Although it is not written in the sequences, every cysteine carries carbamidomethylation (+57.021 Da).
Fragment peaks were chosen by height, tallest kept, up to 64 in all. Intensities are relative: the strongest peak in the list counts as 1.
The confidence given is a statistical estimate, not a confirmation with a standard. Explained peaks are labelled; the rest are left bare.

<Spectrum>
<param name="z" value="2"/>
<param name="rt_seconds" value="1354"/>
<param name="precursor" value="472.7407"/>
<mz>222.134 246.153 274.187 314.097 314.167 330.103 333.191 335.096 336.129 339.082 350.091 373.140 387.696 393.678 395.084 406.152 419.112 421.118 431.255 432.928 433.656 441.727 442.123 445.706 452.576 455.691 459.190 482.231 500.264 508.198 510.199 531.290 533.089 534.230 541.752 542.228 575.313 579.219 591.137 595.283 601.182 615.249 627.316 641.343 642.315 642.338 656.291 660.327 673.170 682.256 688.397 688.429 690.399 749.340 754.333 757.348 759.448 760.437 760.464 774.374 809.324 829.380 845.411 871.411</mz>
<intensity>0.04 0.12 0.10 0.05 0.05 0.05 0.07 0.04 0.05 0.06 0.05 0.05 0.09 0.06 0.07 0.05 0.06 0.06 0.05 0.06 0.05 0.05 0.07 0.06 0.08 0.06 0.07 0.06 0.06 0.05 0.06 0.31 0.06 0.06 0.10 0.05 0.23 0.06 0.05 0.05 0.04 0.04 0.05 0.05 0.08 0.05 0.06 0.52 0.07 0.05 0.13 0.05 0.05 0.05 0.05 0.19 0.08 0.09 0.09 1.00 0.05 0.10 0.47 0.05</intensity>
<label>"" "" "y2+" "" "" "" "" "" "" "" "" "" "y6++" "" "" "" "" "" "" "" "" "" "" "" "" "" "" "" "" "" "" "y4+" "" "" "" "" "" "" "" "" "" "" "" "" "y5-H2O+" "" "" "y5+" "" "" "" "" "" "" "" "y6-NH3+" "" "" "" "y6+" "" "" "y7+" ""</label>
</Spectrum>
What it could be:
  VANEEQVR [0.99]
Molecular formula: C38H65N13O15 | Calculated mass: 943.4723 Da | Cleavages seen: 5 of 7 | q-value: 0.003 | From protein: Type I secretion outer membrane protein rsaFb (rsaFb, A0A0H3C7S5) | Location: 366-373 | Measured neutral mass: 943.467 Da | Termini: one end was not made by the enzyme | Order taken from the database: E5-Q6, V7-R8

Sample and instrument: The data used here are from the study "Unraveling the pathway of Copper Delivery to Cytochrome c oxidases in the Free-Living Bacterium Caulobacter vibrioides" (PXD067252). Source organism: Caulobacter vibrioides NA1000. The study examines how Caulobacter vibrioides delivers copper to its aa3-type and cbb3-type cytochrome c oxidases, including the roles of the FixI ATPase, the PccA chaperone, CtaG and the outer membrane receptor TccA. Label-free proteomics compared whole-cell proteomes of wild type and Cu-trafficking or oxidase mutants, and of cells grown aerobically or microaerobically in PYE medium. The enzyme used for digestion was trypsin. Spectrometer: timsTOF Pro.